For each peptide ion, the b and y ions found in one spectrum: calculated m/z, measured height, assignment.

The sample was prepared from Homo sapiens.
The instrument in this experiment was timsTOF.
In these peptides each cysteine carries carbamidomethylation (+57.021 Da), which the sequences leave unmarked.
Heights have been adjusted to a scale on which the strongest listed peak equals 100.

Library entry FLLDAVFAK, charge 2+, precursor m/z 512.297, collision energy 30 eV
261.160 / 18 [b2]
365.218 / 26 [y3]
464.287 / 13 [y4]
489.271 / 21 [b4]
535.324 / 22 [y5]
560.308 / 7 [b5]
650.351 / 39 [y6]
659.376 / 14 [b6]
763.435 / 100 [y7]
876.519 / 33 [y8]
877.482 / 15 [b8]

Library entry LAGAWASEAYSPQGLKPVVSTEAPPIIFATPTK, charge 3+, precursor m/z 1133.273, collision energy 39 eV
313.187 / 25 [b4]
345.213 / 96 [y3]
446.261 / 40 [y4]
517.298 / 38 [y5]
542.824 / 82 [y10 2+]
570.303 / 54 [b6]
657.336 / 26 [b7]
664.366 / 36 [y6]
777.451 / 17 [y7]
786.378 / 41 [b8]
786.438 / 36 [y15 2+]
815.915 / 49 [b16 2+]
857.415 / 57 [b9]
884.498 / 59 [y17 2+]
913.975 / 34 [b18 2+]
948.546 / 60 [y18 2+]
987.587 / 26 [y9]
1007.026 / 55 [b20 2+]
1020.479 / 30 [b10]
1033.598 / 43 [y20 2+]
1057.549 / 40 [b21 2+]
1084.640 / 32 [y10]
1107.510 / 42 [b11]
1122.071 / 85 [b22 2+]
1146.154 / 100 [y22 2+]
1155.677 / 35 [y11]
1157.589 / 49 [b23 2+]
1189.670 / 19 [y23 2+]
1206.116 / 40 [b24 2+]
1271.202 / 53 [y24 2+]
1284.720 / 55 [y12]
1306.720 / 30 [y25 2+]
1311.184 / 20 [b26 2+]
1332.622 / 20 [b13]
1371.242 / 48 [y26 2+]
1414.758 / 86 [y27 2+]
1441.260 / 72 [b28 2+]
1450.276 / 41 [y28 2+]
1472.800 / 35 [y14]
1502.727 / 19 [b15]
1543.316 / 26 [y29 2+]
1571.868 / 23 [y15]
1630.822 / 36 [b16]

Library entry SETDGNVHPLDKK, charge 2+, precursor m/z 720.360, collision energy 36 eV
217.082 / 100 [b2]
275.208 / 46 [y2]
318.130 / 85 [b3]
433.157 / 61 [b4]
503.319 / 42 [y4]
600.372 / 56 [y5]
604.221 / 42 [b6]
703.289 / 57 [b7]
737.430 / 46 [y6]
836.499 / 72 [y7]
840.348 / 77 [b8]
1007.563 / 34 [y9]
1050.485 / 20 [b10]
1122.590 / 34 [y10]
1165.512 / 23 [b11]
1223.638 / 21 [y11]
1293.607 / 50 [b12]

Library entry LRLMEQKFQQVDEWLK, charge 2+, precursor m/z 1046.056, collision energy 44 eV
514.317 / 60 [b4]
690.346 / 77 [y5]
771.418 / 84 [b6]
789.414 / 100 [y6]
1045.531 / 76 [y8]
1046.582 / 56 [b8]
1320.695 / 32 [y10]
1577.796 / 61 [y12]

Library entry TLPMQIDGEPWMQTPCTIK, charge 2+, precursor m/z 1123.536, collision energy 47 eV
215.139 / 63 [b2]
361.245 / 44 [y3]
571.291 / 61 [b5]
618.328 / 100 [y5]
684.375 / 82 [b6]
719.376 / 45 [y6]
799.402 / 43 [b7]
847.434 / 42 [y7]
978.475 / 43 [y8]
985.466 / 98 [b9]
1082.519 / 57 [b10]
1164.554 / 42 [y9]
1261.607 / 41 [y10]
1447.671 / 34 [y12]
1527.697 / 38 [b13]
1562.698 / 64 [y13]

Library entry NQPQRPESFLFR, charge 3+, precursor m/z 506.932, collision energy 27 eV
243.109 / 16 [b2]
322.187 / 9 [y2]
435.271 / 14 [y3]
526.288 / 10 [y8 2+]
590.317 / 17 [y9 2+]
638.844 / 100 [y10 2+]
669.372 / 17 [y5]
721.374 / 6 [b6]
798.414 / 10 [y6]
850.417 / 13 [b7]
895.467 / 13 [y7]
1197.601 / 5 [b10]